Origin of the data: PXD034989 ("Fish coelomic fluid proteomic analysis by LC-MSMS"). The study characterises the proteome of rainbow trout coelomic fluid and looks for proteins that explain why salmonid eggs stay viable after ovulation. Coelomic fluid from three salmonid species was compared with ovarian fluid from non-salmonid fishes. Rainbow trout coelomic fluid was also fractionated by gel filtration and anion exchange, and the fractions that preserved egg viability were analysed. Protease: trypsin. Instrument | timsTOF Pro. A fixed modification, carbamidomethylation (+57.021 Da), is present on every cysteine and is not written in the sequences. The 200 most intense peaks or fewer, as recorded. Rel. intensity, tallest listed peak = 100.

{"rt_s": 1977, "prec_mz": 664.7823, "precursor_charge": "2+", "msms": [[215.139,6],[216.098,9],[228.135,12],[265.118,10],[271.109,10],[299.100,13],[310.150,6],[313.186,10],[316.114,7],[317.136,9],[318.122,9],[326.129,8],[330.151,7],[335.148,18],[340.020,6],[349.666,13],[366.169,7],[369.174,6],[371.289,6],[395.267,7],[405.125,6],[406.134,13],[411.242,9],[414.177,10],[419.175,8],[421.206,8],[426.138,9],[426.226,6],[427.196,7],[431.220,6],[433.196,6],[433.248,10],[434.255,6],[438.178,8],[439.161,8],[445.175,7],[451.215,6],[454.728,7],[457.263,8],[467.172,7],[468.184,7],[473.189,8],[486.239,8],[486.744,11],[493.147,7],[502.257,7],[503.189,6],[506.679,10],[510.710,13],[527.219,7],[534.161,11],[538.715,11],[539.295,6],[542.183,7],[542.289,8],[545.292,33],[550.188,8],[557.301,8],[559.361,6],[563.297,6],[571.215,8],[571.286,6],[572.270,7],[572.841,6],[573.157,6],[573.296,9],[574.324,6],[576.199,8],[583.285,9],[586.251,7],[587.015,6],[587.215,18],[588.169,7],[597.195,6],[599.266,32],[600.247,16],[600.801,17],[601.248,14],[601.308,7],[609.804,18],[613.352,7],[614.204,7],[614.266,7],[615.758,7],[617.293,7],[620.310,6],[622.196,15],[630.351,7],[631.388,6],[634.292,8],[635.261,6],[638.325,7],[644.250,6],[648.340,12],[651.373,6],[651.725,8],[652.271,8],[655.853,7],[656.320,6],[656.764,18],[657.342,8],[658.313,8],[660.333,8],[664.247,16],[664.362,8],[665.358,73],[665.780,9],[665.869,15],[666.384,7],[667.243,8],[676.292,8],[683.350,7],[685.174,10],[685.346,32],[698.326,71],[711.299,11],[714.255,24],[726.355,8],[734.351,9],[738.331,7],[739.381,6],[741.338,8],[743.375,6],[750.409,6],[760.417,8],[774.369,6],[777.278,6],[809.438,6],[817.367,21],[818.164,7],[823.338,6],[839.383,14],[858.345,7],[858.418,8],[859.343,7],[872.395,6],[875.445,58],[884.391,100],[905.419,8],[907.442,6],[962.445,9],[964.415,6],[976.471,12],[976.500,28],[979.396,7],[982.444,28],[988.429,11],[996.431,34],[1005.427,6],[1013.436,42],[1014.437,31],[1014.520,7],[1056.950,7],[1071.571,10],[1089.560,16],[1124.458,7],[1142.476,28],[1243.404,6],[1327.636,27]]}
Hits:
  WEEGEVYTCR (prob. 0.99)
Modifications: only the fixed ones
Monoisotopic mass: 1327.5503 Da
Mass error: -0.2 ppm
Bond coverage: 6 of 9
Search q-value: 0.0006
Order taken from the database: G4-E5, Y7-T8, C9-R10
Fragment ions: internal EEG at 316.114 | y2-H2O+ at 317.136 | y2-NH3+ at 318.122 | y2+ at 335.148 | y5++ at 349.666 | y3-NH3+ at 419.175 | b3+ at 445.175 | y4+ at 599.266 | y5+ at 698.326 | y7+ at 884.391 | y8+ at 1013.436 | y8+ 13C at 1014.437 | y9-H2O+ at 1124.458 | y9+ at 1142.476